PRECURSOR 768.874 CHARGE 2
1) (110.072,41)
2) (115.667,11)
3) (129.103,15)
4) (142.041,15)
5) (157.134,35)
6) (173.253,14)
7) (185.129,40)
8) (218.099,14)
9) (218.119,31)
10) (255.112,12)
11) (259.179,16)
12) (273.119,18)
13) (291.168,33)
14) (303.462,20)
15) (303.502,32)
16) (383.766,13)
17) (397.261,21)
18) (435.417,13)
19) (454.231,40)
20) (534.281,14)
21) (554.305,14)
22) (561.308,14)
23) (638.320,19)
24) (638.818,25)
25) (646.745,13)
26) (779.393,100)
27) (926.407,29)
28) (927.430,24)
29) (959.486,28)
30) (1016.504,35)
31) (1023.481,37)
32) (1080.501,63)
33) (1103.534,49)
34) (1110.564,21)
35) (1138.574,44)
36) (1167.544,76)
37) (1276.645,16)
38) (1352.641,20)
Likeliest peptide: ALGQSGPM(ox)PEVYSGK (0.99)
Modifications: oxidation on M8
Formula: C66H105N17O23S
Monoisotopic mass: 1535.7290 Da
Explained intensity: 56%
Bond coverage: 7 of 14
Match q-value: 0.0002
Precursor neutral mass: 1535.733 Da
Order not fixed by the main ion series: A1-L2, G3-Q4, P7-M8, P9-V11, S13-K15
Assigned peaks: 129.103 -> y1-18; 157.134 -> a2; 185.129 -> b2; 255.112 -> int. GQS-18; 273.119 -> int. GQS; 291.168 -> y3; 454.231 -> y4; 779.393 -> y7; 959.486 -> y9-64; 1016.504 -> y10-64; 1023.481 -> y9; 1080.501 -> y10; 1103.534 -> y11-64; 1167.544 -> y11; 1352.641 -> y13

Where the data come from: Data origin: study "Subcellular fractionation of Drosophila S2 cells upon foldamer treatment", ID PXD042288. Derived from Drosophila melanogaster. Conditions of this sample: material: cultured cells; medium: Schneider's Drosophila medium; time: 48 h. Proteolysis was carried out with trypsin. Precursors were fragmented using HCD; instrument: Q Exactive HF.